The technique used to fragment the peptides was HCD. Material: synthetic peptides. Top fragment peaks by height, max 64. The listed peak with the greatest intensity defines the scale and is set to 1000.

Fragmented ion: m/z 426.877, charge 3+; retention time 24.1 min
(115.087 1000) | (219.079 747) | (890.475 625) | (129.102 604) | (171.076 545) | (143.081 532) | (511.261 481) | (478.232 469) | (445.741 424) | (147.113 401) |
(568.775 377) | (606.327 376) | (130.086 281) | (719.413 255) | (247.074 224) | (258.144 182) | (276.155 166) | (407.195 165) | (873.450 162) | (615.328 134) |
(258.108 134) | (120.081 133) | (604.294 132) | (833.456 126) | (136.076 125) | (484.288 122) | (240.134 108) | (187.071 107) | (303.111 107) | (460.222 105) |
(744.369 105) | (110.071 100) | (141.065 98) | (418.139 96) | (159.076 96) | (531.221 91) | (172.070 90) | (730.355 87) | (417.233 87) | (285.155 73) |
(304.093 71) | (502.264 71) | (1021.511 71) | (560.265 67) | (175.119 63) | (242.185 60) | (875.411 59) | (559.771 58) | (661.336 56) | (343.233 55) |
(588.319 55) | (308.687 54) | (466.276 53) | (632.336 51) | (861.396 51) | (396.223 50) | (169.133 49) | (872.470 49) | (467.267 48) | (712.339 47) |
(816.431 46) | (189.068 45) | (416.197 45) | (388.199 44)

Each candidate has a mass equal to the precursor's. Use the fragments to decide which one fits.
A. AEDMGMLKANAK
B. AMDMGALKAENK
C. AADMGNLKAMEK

The peptide is AADMGNLKAMEK (C). b and y ions matched in the spectrum: 2 for A, 2 for B and 16 for C.

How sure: 0.99
Fragment matches: a2 115.087; int(DM-28) 219.079; y8 890.475; y1-18 129.102; b2 143.081; y9^2 511.261; y4 478.232; y8^2 445.741; y1 147.113; y10^2 568.775; y5 606.327; y1-17 130.086; y6 719.413; int(DM) 247.074; y2-18 258.144; y2 276.155; y3 407.195; y8-17 873.450; b3 258.108; y11^2 604.294; y7 833.456; int(AD) 187.071; int(MGN) 303.111; y4-18 460.222; int(DMGN) 418.139; int(AD-28) 159.076; int(GN) 172.070; y7^2 417.233; int(GNL) 285.155; int(DMG) 304.093; y9 1021.511; y10-17^2 560.265; int(LK) 242.185; y10-18^2 559.771; y5-18 588.319; y8-18 872.470; y7-17 816.431; int(MG) 189.068; int(MGNL) 416.197